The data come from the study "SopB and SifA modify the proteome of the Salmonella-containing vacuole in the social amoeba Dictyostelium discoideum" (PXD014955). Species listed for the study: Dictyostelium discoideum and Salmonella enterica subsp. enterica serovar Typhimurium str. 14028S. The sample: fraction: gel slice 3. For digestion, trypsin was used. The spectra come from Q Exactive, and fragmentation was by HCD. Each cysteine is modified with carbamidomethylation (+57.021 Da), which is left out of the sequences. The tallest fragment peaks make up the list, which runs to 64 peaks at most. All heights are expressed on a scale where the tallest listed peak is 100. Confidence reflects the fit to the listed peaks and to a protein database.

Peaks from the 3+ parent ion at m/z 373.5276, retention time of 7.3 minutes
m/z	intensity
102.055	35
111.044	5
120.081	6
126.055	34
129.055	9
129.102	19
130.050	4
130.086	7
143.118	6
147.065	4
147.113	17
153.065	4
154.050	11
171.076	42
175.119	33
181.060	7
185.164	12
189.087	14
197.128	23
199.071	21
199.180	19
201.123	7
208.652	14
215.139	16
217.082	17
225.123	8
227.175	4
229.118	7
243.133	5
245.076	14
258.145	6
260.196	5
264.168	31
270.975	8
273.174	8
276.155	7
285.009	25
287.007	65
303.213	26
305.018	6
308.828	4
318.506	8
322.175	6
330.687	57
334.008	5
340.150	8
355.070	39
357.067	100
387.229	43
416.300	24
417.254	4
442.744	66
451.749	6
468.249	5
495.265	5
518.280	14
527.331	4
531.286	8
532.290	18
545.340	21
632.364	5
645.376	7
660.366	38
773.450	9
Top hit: ESELDEIKR
Match confidence: 99%
Could also be: none
Explained intensity: 48%; Cleavages seen: 8 of 8; Protein's organism: Dictyostelium discoideum
Identified fragments:
a1	102.06
y1	175.12
a2	189.09
b2-H2O	199.07
internal LD-CO	201.12
y3²⁺	208.65
internal EL-CO	215.14
b2	217.08
internal EL-H2O	225.12
internal LD	229.12
internal EL	243.13
internal DE	245.08
y4-H2O²⁺	264.17
y4²⁺	273.17
y2	303.21
y5-NH3²⁺	322.18
y5²⁺	330.69
y6²⁺	387.23
y3	416.30
y7-H2O²⁺	442.74
y7²⁺	451.75
y8²⁺	495.27
y4-H2O	527.33
y4	545.34
y5	660.37
y6	773.45